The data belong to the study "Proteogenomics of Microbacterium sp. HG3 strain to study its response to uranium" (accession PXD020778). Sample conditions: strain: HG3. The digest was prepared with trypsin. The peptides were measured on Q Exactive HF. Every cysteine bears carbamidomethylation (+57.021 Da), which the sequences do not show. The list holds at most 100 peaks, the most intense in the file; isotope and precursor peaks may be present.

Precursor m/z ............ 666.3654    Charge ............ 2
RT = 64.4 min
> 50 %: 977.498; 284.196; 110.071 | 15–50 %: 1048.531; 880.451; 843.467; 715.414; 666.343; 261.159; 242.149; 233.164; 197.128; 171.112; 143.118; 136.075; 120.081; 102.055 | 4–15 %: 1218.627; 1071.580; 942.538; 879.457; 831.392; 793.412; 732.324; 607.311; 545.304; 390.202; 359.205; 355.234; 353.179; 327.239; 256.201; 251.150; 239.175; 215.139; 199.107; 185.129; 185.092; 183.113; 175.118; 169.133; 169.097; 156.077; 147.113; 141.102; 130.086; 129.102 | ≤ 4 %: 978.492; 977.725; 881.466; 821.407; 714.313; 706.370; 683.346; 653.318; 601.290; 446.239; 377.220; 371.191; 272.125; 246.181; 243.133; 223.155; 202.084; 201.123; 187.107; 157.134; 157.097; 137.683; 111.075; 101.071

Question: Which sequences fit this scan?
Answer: LGIAPSSVTEMVK (0.85); LGLAPSSVTEMVK (0.15)
Leucine and isoleucine cannot be told apart here.

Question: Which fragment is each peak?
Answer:
- 102.055: imm(E)
- 129.102: y1-H2O
- 130.086: y1-NH3
- 141.102: int(AP-CO)
- 143.118: a2
- 147.113: y1
- 157.097: int(PS-CO)
- 157.134: int(IA-CO)
- 169.097: int(AP)
- 171.112: b2
- 183.113: int(VT-H2O)
- 185.092: int(PS)
- 185.129: int(IA)
- 187.107: int(SV)
- 201.123: int(VT)
- 242.149: int(GIA)
- 246.181: y2
- 256.201: a3
- 272.125: int(PSS)
- 284.196: b3
- 327.239: a4
- 355.234: b4
- 371.191: int(PSSV)
- 377.220: y3
- 607.311: y5
- 793.412: y7
- 880.451: y8
- 977.498: y9
- 1048.531: y10
- 1218.627: y12